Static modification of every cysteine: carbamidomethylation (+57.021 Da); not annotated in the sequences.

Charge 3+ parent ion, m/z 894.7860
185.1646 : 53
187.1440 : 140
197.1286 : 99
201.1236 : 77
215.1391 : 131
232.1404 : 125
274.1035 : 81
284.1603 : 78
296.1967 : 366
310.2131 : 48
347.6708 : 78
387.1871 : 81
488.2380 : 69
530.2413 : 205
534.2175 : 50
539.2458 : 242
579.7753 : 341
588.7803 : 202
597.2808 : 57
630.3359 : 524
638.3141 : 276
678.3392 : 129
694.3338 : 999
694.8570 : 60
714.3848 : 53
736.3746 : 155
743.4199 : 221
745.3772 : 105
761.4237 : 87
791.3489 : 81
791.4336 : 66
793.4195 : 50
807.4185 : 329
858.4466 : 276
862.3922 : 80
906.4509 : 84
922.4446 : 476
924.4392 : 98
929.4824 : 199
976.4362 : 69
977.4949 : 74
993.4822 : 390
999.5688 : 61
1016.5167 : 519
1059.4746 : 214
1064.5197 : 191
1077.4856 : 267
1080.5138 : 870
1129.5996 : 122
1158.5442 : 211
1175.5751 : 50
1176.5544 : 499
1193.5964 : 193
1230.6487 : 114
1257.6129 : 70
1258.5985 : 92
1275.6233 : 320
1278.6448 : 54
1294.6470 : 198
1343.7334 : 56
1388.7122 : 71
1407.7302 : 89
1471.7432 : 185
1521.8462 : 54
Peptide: FN[Deamidated]EAASGLANTVVLTISADLPFAM[Oxidation]GR
Estimated probability: 0.95
Runners-up: none found
Mods: deamidation on N2 and oxidation on M24
Elemental formula: C118H188N30O39S
Calculated mass: 2681.3371 Da
Mass error: -0.3 ppm
Bonds covered: 15 of 25
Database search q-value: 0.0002
Source protein: Thiol peroxidase (tpx, Q0K6X1)
Measured neutral mass: 2681.336 Da
Order not shown by the fragments: F1-A5, S6-A9, F22-M24, G25-R26
Labelled peaks: y6 = 694.3338; y10 = 1080.5138; y6-CH4SO = 630.3359; y10-CH4SO = 1016.5167; b12 = 1176.5544; y8 = 922.4446; y9 = 993.4822; y7 = 807.4185; b13 = 1275.6233; y8-CH4SO = 858.4466; b11 = 1077.4856; y7-CH4SO = 743.4199; b11-H2O = 1059.4746; b12-H2O = 1158.5442; y9-CH4SO = 929.4824; y12 = 1294.6470; y11 = 1193.5964; b15-H2O = 1471.7432; LT-CO internal = 187.1440; LT internal = 215.1391; y2 = 232.1404; y11-CH4SO = 1129.5996; y12-CH4SO = 1230.6487; LT-H2O internal = 197.1286; b13-NH3 = 1258.5985; y13 = 1407.7302; SAD internal = 274.1035; ISAD internal = 387.1871; b9 = 862.3922; y6²⁺ = 347.6708; TV internal = 201.1236; b14 = 1388.7122; b13-H2O = 1257.6129; y9-H2O²⁺ = 488.2380; b10 = 976.4362; y5 = 597.2808; y13-CH4SO = 1343.7334; b5 = 534.2175

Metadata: This sample is of Cupriavidus necator H16 origin. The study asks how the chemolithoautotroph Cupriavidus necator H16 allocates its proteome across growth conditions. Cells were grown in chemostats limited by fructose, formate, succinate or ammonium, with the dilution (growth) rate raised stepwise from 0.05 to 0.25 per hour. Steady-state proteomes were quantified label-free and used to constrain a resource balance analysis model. Conditions of this sample: strain: H16 (DSM 428); genome: GCA_000009285.2; material: whole cells; setting: chemostat steady state; medium: minimal medium, ammonium limitation (fructose carbon source); dilution rate: 0.20 per hour. Proteins were subjected to digestion with trypsin. MS/MS on Q Exactive HF, fragmentation by HCD.